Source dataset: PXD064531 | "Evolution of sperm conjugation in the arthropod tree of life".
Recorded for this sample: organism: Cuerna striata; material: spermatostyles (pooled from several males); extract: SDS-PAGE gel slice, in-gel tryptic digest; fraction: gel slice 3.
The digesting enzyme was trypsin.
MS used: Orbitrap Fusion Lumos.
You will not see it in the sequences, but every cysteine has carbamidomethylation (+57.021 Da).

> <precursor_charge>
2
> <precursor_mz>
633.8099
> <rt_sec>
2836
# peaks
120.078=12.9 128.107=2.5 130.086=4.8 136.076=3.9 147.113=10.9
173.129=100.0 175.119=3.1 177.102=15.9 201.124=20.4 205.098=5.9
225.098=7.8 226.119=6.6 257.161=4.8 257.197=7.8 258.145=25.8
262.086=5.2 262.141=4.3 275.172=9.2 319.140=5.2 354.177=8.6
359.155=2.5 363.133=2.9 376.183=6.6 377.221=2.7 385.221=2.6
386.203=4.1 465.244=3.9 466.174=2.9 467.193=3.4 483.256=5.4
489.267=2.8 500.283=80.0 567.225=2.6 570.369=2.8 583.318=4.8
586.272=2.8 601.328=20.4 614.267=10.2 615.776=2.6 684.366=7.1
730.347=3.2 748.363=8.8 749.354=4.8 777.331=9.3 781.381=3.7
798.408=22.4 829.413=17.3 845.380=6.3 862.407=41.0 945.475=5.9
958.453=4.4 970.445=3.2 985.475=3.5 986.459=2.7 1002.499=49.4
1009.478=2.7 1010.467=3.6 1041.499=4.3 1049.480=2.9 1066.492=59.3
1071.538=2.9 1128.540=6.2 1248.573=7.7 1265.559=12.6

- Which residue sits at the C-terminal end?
  K, lysine.

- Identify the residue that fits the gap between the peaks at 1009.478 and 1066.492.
  Difference 57.014, in line with glycine (G) (residue mass 57.021).

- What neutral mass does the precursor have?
  Evaluating 2 × (m/z − 1.00728) gives 1265.605 Da.

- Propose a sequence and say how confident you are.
  SIGFNM[+15.9949]TPQQK, 99%

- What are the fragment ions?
  130.09 is y1-NH3, 147.11 is y1, 173.13 is a2, 177.10 is internal GF-CO, 201.12 is b2, 205.10 is internal GF, 226.12 is internal PQ, 257.16 is y2-H2O, 258.15 is b3, 262.09 is internal NM[+15.9949], 275.17 is y2, 319.14 is internal GFN, 354.18 is internal PQQ, 363.13 is internal NM[+15.9949]T, 385.22 is y3-H2O, 386.20 is y3-NH3, 466.17 is internal GFNM[+15.9949], 483.26 is y4-NH3, 500.28 is y4, 583.32 is y5-H2O, 601.33 is y5, 684.37 is y6-CH4SO, 748.36 is y6, 798.41 is y7-CH4SO, 845.38 is y7-NH3, 862.41 is y7, 945.48 is y8-CH4SO, 1002.50 is y9-CH4SO, 1009.48 is y8, 1049.48 is y9-NH3, 1066.49 is y9
Likely interfering peptide: HSAGNFYINDK (2+, m/z 633.30): 225.10 is b2, 262.14 is y2, 376.18 is y3, 489.27 is y4, 614.27 is b6, 777.33 is b7, 1041.50 is y9